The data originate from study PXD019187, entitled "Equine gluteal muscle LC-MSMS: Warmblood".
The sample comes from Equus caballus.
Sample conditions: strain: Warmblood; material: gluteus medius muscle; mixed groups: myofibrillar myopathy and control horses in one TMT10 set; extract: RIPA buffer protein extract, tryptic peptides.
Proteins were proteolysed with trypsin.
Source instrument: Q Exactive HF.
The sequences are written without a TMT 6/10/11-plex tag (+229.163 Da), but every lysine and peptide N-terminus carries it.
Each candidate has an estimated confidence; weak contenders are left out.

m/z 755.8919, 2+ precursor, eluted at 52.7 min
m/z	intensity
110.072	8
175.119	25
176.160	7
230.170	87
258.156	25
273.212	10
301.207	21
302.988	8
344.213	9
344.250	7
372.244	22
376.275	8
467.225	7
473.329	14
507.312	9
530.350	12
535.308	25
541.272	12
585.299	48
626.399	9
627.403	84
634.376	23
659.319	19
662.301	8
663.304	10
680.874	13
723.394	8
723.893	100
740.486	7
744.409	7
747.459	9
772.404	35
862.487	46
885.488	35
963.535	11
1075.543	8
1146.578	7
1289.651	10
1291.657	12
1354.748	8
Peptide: AAYVLDTPEM[+15.9949]R
Chance of being right: 99%
Chemical formula: C63[13C]4H108N15[15N]O21S
Calculated monoisotopic mass: 1509.7700 Da
Mass error: -0.5 ppm
Peak labels: 175.119 y1 +R | 301.207 b1 +A | 372.244 b2 +A | 535.308 b3 +Y | 634.376 b4 +V | 747.459 b5 +L | 862.487 b6 +D | 963.535 b7 +T | 258.156 y2-CH4SO | 585.299 y5-CH4SO | 1075.543 y9-CH4SO | 1146.578 y10-CH4SO | 273.212 a1 | 344.250 a2 | 507.312 a3 | 723.893 precursor-CH4SO^2 | 230.170 tag ion
Looks chimeric with: NGEEIIPGPK [z=2] - 376.275 y1 | 473.329 y2 | 530.350 y3 | 627.403 y4 | 659.319 b4 | 740.486 y5 | 772.404 b5 | 885.488 b6